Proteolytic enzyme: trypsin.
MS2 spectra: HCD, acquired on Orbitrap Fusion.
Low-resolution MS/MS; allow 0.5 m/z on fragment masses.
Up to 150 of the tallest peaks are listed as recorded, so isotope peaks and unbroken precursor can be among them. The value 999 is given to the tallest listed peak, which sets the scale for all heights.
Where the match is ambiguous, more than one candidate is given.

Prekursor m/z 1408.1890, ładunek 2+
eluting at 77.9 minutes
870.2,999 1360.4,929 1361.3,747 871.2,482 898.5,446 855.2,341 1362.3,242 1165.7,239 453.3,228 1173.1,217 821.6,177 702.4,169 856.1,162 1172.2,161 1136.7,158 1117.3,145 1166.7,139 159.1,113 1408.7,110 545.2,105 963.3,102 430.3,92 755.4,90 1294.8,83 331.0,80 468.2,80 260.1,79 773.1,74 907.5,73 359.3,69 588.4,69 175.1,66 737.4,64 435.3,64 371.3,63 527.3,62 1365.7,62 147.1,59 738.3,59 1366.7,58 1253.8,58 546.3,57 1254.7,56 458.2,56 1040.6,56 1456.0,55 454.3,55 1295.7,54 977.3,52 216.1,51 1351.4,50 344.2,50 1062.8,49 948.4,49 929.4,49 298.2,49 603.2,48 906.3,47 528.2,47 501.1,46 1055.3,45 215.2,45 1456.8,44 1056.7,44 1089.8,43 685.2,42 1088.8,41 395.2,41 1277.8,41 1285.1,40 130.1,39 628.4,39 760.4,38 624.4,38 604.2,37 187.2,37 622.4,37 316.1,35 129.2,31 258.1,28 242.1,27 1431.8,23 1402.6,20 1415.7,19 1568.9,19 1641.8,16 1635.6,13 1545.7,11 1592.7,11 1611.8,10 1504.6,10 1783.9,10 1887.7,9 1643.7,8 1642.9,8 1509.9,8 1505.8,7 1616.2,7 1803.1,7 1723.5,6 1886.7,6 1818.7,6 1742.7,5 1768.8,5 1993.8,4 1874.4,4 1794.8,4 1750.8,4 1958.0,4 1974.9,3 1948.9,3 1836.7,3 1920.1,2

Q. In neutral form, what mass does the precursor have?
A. It is 2814.363 Da, since (m/z − 1.00728) × 2 gives that value.

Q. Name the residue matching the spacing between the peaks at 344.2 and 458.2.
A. The step is 114.0; asparagine (N) has residue mass 114.0 and matches it.

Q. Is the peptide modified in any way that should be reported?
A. The answer is no.

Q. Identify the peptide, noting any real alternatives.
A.
#1 TLENSPISSCDTSDAEGPLPVNSAAVLK | 0.99

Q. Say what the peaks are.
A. 898.5 -> y9; 1165.7 -> y12; 702.4 -> y7; 1166.7 -> y12 M+1; 545.2 -> b5; 430.3 -> y4; 755.4 -> b7; 1294.8 -> y13; 260.1 -> y2; 359.3 -> y3; 588.4 -> y6; 737.4 -> b7-H2O; 527.3 -> b5-H2O; 1365.7 -> y14; 147.1 -> y1; 1366.7 -> y14 M+1; 458.2 -> b4; 1295.7 -> y13 M+1; 344.2 -> b3; 929.4 -> b9; 215.2 -> b2; 1277.8 -> y13-NH3; 130.1 -> y1-NH3; 624.4 -> b6-H2O; 187.2 -> a2; 316.1 -> a3; 129.2 -> y1-H2O; 242.1 -> y2-H2O; 1504.6 -> b15-NH3; 1505.8 -> b15-NH3 M+1

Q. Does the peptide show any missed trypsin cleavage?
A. There are none.

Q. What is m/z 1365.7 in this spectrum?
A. m/z: 1365.7 | Ion: y14 | Description: the last 14 residues (AEGPLPVNSAAVLK), charge 1+

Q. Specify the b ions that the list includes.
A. b2, b3, b4, b5, b7 and b9.